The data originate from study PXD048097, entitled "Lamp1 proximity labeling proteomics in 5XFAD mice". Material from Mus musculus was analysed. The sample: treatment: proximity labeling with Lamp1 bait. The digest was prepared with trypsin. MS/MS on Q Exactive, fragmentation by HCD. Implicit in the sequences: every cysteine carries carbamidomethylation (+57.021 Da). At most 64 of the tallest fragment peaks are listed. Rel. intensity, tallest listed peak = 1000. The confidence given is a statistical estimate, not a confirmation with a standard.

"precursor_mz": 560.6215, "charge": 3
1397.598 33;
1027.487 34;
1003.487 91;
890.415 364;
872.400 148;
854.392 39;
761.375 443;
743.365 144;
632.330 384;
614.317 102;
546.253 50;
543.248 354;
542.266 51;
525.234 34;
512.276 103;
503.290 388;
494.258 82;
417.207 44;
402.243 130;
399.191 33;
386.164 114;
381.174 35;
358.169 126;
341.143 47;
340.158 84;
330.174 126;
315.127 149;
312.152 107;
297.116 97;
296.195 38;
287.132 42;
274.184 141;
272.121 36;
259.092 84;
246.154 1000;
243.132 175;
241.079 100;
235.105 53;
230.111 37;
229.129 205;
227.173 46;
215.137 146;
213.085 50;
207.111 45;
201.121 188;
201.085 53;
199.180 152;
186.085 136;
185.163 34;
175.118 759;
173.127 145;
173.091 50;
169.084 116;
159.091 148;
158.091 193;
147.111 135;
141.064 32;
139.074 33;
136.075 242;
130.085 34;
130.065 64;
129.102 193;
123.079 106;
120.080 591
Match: FSIESLLEEETQVR, probability 99%
Modified residues: none; Formula: C73H118N18O27; Calculated monoisotopic mass: 1678.8414 Da; Error: +0.8 ppm; Bond coverage: 9 of 13; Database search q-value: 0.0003; Source protein: Sorbin and SH3 domain-containing protein 2 (Sorbs2, Q3UTJ2); Taxon: Mus musculus; Measured neutral mass: 1678.843 Da; Stretches of unproven order: F1-S2, I3-L6
Interpreted peaks:
1397.598 33 <unknown>;
1027.487 34 <unknown>;
1003.487 91 <y8>;
890.415 364 <y7>;
872.400 148 <y7-H2O>;
854.392 39 <unknown>;
761.375 443 <y6>;
743.365 144 <y6-H2O>;
632.330 384 <y5>;
614.317 102 <y5-H2O>;
546.253 50 <b5-H2O>;
543.248 354 <unknown>;
542.266 51 <unknown>;
525.234 34 <unknown>;
512.276 103 <unknown>;
503.290 388 <y4>;
494.258 82 <unknown>;
417.207 44 <unknown>;
402.243 130 <y3>;
399.191 33 <unknown>;
386.164 114 <unknown>;
381.174 35 <unknown>;
358.169 126 <unknown>;
341.143 47 <unknown>;
340.158 84 <unknown>;
330.174 126 <b3-H2O>;
315.127 149 <unknown>;
312.152 107 <unknown>;
297.116 97 <unknown>;
296.195 38 <unknown>;
287.132 42 <unknown>;
274.184 141 <y2>;
272.121 36 <unknown>;
259.092 84 <internal EE>;
246.154 1000 <unknown>;
243.132 175 <internal IE>;
241.079 100 <internal EE-H2O>;
235.105 53 <b2>;
230.111 37 <internal TQ>;
229.129 205 <unknown>;
227.173 46 <internal LL>;
215.137 146 <internal IE-CO>;
213.085 50 <unknown>;
207.111 45 <a2>;
201.121 188 <internal SI>;
201.085 53 <unknown>;
199.180 152 <internal LL-CO>;
186.085 136 <unknown>;
185.163 34 <unknown>;
175.118 759 <y1>;
173.127 145 <internal SI-CO>;
173.091 50 <unknown>;
169.084 116 <unknown>;
159.091 148 <unknown>;
158.091 193 <y1-NH3>;
147.111 135 <unknown>;
141.064 32 <unknown>;
139.074 33 <unknown>;
136.075 242 <unknown>;
130.085 34 <unknown>;
130.065 64 <unknown>;
129.102 193 <unknown>;
123.079 106 <unknown>;
120.080 591 <imm F>